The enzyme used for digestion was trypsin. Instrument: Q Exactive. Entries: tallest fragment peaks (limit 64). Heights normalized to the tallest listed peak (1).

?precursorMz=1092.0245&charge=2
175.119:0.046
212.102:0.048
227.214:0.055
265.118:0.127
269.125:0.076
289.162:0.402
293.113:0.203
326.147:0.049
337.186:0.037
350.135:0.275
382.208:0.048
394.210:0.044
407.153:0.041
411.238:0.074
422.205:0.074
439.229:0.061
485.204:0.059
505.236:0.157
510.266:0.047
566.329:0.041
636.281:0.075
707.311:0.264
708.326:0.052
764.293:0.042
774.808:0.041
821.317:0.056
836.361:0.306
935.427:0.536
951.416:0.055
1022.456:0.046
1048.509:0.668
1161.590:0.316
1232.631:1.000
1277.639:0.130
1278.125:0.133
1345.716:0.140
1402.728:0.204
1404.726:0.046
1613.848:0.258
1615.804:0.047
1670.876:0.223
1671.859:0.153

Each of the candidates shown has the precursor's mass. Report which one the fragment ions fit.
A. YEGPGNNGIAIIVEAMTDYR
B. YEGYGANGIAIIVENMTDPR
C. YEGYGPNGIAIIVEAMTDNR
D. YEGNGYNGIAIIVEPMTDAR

YEGYGPNGIAIIVEAMTDNR (C).

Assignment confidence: 99%
Annotated peaks:
175.119: y1 +R
289.162: y2 +N
505.236: y4 +TD
636.281: y5 +M
707.311: y6 +A
836.361: y7 +E
935.427: y8 +V
1048.509: y9 +I
1161.590: y10 +I
1232.631: y11 +A
1345.716: y12 +I
1402.728: y13 +G
1613.848: y15 +PN
1670.876: y16 +G
293.113: b2 +YE
350.135: b3 +G
951.416: b9
1022.456: b10 +A
764.293: b7-NH3
821.317: b8-NH3
265.118: a2
212.102: int. PN
269.125: int. GPN
326.147: int. GPNG
382.208: int. PNGI
407.153: int. EGYG
566.329: int. PNGIAI